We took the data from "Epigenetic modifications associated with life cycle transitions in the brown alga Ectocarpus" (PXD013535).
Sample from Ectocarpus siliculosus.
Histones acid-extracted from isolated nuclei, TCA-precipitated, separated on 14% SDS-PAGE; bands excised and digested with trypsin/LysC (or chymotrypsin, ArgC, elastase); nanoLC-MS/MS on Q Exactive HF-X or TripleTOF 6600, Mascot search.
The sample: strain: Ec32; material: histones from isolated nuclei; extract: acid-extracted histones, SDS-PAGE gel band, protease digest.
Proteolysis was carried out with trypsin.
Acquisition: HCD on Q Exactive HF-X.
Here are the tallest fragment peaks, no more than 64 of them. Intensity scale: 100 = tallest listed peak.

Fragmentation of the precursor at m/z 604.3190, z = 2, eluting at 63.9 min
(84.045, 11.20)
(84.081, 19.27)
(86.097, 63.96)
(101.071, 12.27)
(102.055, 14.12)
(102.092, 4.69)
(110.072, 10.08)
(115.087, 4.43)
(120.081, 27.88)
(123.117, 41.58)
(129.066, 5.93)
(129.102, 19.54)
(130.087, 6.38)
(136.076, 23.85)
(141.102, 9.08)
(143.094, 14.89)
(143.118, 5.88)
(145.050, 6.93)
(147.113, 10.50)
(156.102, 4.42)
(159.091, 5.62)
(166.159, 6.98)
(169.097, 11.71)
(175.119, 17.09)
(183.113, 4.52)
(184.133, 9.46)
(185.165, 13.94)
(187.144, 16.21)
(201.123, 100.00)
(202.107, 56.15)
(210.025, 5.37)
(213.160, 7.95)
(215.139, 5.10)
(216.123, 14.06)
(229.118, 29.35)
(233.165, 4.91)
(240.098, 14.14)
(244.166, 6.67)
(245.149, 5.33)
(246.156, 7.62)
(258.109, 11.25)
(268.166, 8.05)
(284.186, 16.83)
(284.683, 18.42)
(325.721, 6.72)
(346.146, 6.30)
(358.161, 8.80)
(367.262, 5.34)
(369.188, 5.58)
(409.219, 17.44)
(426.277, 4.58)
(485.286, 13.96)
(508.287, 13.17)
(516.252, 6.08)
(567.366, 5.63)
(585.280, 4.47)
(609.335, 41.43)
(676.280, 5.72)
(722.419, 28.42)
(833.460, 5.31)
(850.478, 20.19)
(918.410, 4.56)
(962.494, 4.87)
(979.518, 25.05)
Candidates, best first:
#1 DIEQLTVYAR | secure, 99%
Mods: none | Calculated mass: 1206.6245 Da | Error: -0.8 ppm | Intensity explained: 51% | Bond coverage: 8 of 9 | Observed mass: 1206.623 Da | Order taken from the database: D1-I2
What each peak is:
mz,ion
201.123,a2
86.097,L/I immonium
609.335,y5
229.118,b2
722.419,y6
979.518,y8
136.076,Y immonium
850.478,y7
409.219,y3
175.119,y1
187.144,internal LT-CO
240.098,internal EQ-H2O
102.055,E immonium
508.287,y4
101.071,Q immonium
258.109,internal EQ
84.045,E-H2O immonium
358.161,b3
246.156,y2
215.139,internal LT